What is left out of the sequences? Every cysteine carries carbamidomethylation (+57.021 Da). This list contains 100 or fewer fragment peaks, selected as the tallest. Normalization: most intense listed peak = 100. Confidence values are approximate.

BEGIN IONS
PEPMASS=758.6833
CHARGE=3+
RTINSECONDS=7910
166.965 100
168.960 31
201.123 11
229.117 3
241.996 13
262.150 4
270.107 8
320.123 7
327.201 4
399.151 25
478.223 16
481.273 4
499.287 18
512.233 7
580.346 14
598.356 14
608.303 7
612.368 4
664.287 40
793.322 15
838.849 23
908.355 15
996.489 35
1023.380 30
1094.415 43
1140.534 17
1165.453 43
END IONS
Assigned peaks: y2 +SR at 262.150 | y4 +SE at 478.223 | y6 +GE at 664.287 | y7 +E at 793.322 | y8 +D at 908.355 | y9 +D at 1023.380 | y10 +A at 1094.415 | y11 +A at 1165.453 | y16^2+ at 838.849 | b5 at 499.287 | b6 +V at 598.356 | b10 at 996.489 | b5-H2O at 481.273 | b6-H2O at 580.346 | int(TV) at 201.123 | int(PGD) at 270.107 | int(VNL) at 327.201 | int(PGDE) at 399.151 | int(PGDEI) at 512.233
Top hit: ATVNLVPGDEIAADDEGESESR
Confidence in the match: 0.99
Mods: none
Molecular formula: C92H148N26O41
Monoisotopic mass: 2273.0295 Da
Precursor error: -0.6 ppm
Matched intensity: 67%
Protein match: DNA topoisomerase 1 (topA, Q88KZ9)
Position in protein: 636-657
Observed mass: 2273.028 Da
Residues the ladder does not order: A1-L5, P7-E10, G17-E18, S19-E20, S21-R22

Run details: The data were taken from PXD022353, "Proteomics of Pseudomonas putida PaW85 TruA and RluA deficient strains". Organism(s): Pseudomonas putida KT2440. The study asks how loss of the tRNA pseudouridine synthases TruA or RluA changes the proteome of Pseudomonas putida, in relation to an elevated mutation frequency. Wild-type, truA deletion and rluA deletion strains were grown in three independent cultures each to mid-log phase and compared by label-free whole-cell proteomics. The sample: strain: PaW85 (KT2440 isogenic); material: whole cells; genotype: wild type; medium: M9 glucose + casamino acids; time: mid-log phase. Digestion protease: trypsin. Data were collected on LTQ Orbitrap XL.